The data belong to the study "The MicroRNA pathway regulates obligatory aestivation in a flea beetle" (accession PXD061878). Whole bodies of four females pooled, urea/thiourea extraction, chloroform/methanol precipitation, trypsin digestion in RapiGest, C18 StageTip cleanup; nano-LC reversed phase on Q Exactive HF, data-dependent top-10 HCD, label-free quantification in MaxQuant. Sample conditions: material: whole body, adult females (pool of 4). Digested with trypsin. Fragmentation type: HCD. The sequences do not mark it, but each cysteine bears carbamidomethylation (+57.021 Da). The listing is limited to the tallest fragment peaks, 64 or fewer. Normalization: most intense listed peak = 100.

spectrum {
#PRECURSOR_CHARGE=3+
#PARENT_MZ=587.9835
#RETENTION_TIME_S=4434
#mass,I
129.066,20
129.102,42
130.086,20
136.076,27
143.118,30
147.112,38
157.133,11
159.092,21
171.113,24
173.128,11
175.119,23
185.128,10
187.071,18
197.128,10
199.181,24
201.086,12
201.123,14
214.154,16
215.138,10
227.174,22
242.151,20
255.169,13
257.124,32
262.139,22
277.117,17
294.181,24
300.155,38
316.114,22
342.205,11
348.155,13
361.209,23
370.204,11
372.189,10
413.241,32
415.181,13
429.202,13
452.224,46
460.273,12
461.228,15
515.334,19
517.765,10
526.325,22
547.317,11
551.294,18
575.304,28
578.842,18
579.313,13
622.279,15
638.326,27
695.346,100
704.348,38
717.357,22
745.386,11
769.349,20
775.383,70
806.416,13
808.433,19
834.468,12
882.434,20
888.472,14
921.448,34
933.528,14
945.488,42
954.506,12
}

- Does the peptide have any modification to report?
  No, none to report.

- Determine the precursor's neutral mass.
  Computed: 1760.929 Da. Method: (m/z − 1.00728) × 3.

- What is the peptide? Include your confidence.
  ILDALLGEEIGSVYNR, 0.99

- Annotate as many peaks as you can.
  175.119: y1 +R; 452.224: y3 +YN; 551.294: y4 +V; 638.326: y5 +S; 695.346: y6 +G; 808.433: y7 +I; 227.174: b2 +IL; 342.205: b3 +D; 413.241: b4 +A; 526.325: b5 +L; 954.506: b9; 199.181: a2; 300.155: int(LDA); 316.114: int(GEE); 136.076: imm. Y

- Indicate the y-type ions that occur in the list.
  y1, y3, y4, y5, y6 and y7.

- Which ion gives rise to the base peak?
  The peak at m/z 695.346 belongs to y6, i.e. the last 6 residues (GSVYNR), charge 1+.

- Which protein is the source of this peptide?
  Ancient conserved domain protein 2 (PSYICH_LOCUS13405, A0A9P0DAV9), residues 455 to 470.

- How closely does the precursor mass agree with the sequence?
  Referenced to the computed m/z of 587.9842, the error is -1.2 ppm.